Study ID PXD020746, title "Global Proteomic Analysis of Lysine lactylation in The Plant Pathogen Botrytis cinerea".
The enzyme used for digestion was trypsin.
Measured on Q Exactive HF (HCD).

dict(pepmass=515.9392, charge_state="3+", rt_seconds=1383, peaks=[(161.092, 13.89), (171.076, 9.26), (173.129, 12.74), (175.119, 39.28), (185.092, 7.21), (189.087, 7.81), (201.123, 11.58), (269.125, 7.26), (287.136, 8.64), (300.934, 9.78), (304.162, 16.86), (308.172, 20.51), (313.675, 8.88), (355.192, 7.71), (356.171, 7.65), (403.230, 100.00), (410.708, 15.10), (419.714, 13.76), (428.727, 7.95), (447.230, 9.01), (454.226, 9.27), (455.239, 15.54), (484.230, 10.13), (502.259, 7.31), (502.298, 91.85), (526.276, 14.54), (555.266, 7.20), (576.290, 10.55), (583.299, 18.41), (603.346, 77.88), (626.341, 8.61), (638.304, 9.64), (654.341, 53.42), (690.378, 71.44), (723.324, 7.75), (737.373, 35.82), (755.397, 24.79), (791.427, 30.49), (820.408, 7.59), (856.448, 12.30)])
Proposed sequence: VAHFAGATTSTVVER - very high
PTMs: none | Chemical formula: C67H108N20O22 | Calculated monoisotopic mass: 1544.7947 Da | Precursor mass error: +0.7 ppm | Intensity explained: 80% | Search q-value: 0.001 | Observed mass: 1544.796 Da | Order not shown by the fragments: V1-H3
Fragment annotation:
161.092 int(TS-CO)
171.076 int(TS-H2O)
173.129 int(TV-CO)
175.119 y1
189.087 int(TS)
201.123 int(TV)
287.136 y2-NH3
304.162 y2
308.172 b3
356.171 int(AHF)
403.230 y3
419.714 b9-H2O++
455.239 b4
502.259 y10-NH3++
502.298 y4
526.276 b5
583.299 b6
603.346 y5
626.341 a7
654.341 b7
690.378 y6
737.373 b8-H2O
791.427 y7